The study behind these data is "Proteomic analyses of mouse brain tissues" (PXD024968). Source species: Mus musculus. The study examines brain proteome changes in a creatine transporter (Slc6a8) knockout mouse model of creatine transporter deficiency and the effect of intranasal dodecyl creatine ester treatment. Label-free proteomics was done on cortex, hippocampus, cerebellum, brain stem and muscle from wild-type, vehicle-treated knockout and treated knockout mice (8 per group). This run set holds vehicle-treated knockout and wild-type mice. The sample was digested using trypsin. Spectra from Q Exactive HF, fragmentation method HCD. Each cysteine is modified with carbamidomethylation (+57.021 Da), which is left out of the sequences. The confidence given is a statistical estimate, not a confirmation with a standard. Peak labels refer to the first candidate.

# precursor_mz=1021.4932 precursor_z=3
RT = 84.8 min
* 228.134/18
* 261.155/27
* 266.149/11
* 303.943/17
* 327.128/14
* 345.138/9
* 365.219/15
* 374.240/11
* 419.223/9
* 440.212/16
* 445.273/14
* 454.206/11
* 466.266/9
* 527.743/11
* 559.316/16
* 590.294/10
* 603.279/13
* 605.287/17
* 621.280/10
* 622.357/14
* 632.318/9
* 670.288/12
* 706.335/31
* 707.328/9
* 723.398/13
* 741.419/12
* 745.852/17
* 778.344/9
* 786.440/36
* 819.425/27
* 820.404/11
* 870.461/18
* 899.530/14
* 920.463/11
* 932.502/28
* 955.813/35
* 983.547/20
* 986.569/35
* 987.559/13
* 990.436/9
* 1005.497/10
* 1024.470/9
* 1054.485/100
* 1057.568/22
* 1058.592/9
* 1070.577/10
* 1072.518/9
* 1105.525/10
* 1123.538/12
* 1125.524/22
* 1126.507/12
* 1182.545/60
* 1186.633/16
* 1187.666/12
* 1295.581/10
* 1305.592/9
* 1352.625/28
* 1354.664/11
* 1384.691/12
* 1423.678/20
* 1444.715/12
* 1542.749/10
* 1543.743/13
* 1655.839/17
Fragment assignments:
- GLG internal, 228.134
- b3-H2O, 327.128
- b3, 345.138
- b4-H2O, 440.212
- y3, 454.206
- y9 2+, 527.743
- b5-H2O, 603.279
- b5, 621.280
- y5, 670.288
- b8, 1024.470
- y9, 1054.485
- b9-H2O, 1105.525
- b9, 1123.538
- y10, 1125.524
- y11, 1182.545
- y13, 1352.625
- y14, 1423.678
Match: ENTLYQFQVSAMNIAGLGAPSTVSECFK
Conf.: probable
Precursor error: +1.7 ppm
Explained intensity: 34%
Bond coverage: 11 of 27
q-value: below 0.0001
Source protein: Myomesin-1 (Myom1, Q62234)
Protein positions: 985-1012
Observed mass: 3061.458 Da
Stretches of unproven order: E1-T3, L4-Y5, Q6-Q8, S10-I14, G16-L17, P20-V23, S24-E25, C26-K28